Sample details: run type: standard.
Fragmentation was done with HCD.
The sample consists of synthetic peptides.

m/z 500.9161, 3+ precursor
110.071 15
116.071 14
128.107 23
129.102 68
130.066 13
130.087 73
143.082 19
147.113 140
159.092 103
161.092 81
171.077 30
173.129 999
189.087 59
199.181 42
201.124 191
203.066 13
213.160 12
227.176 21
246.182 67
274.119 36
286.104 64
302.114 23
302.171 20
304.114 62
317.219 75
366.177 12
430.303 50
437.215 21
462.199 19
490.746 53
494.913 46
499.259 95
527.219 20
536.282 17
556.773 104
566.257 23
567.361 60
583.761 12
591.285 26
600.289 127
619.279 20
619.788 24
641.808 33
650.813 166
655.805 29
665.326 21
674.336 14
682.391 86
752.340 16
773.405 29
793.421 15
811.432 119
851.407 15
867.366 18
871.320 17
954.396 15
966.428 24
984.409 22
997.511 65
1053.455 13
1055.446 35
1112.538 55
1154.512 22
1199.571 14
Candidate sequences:
1. SLTSDWEDHLAVK: firm, 99%
PTMs: none
Formula: C66H101N17O23
Calculated mass: 1499.7256 Da
Intensity explained: 87%
Observed mass: 1499.726 Da
Residues whose order the peaks leave open: S1-L2
Annotated peaks:
110.071 15 immonium H
116.071 14 unassigned
128.107 23 unassigned
129.102 68 y1-H2O
130.066 13 unassigned
130.087 73 y1-NH3
143.082 19 unassigned
147.113 140 y1
159.092 103 immonium W
161.092 81 internal TS-CO
171.077 30 internal TS-H2O
173.129 999 a2
189.087 59 internal TS
199.181 42 unassigned
201.124 191 b2
203.066 13 internal SD
213.160 12 unassigned
227.176 21 unassigned
246.182 67 y2
274.119 36 internal DW-CO
286.104 64 internal TSD-H2O
302.114 23 internal DW
302.171 20 b3
304.114 62 internal TSD
317.219 75 y3
366.177 12 internal DHL
430.303 50 y4
437.215 21 internal DHLA
462.199 19 unassigned
490.746 53 y8-NH3^2
494.913 46 precursor-H2O^3
499.259 95 y8^2
527.219 20 b9-H2O^2
536.282 17 unassigned
556.773 104 y9^2
566.257 23 unassigned
567.361 60 y5
583.761 12 b10-H2O^2
591.285 26 y10-H2O^2
600.289 127 y10^2
619.279 20 b11-H2O^2
619.788 24 unassigned
641.808 33 y11-H2O^2
650.813 166 y11^2
655.805 29 unassigned
665.326 21 unassigned
674.336 14 unassigned
682.391 86 y6
752.340 16 unassigned
773.405 29 unassigned
793.421 15 y7-H2O
811.432 119 y7
851.407 15 unassigned
867.366 18 unassigned
871.320 17 unassigned
954.396 15 unassigned
966.428 24 unassigned
984.409 22 unassigned
997.511 65 y8
1053.455 13 unassigned
1055.446 35 unassigned
1112.538 55 y9
1154.512 22 unassigned
1199.571 14 y10